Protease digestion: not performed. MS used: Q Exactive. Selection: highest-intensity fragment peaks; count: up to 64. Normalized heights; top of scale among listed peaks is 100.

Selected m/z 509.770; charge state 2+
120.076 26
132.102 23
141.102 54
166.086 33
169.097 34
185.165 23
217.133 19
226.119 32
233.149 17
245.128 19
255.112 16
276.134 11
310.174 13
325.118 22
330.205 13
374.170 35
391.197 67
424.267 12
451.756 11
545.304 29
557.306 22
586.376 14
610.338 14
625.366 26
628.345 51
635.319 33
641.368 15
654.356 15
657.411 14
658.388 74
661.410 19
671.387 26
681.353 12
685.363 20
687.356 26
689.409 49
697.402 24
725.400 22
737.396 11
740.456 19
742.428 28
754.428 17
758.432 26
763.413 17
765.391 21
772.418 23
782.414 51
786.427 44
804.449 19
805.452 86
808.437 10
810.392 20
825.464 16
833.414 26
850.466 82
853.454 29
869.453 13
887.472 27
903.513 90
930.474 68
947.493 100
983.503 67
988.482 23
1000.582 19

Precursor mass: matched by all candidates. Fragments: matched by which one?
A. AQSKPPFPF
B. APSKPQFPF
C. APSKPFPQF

Candidate C.

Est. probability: 99%
Marked peaks:
y8: 947.493
y8-NH3: 930.474
y3: 391.197
a2: 141.102
b6: 628.345
y3-NH3: 374.170
b2: 169.097
y5: 635.319
y1: 166.086
b8: 853.454
y7-NH3: 833.414
a7: 697.402
internal PSKPF: 557.306
b7: 725.400
y6: 763.413
a8: 825.464
internal PSKPFP: 654.356
b6-H2O: 610.338
y2-H2O: 276.134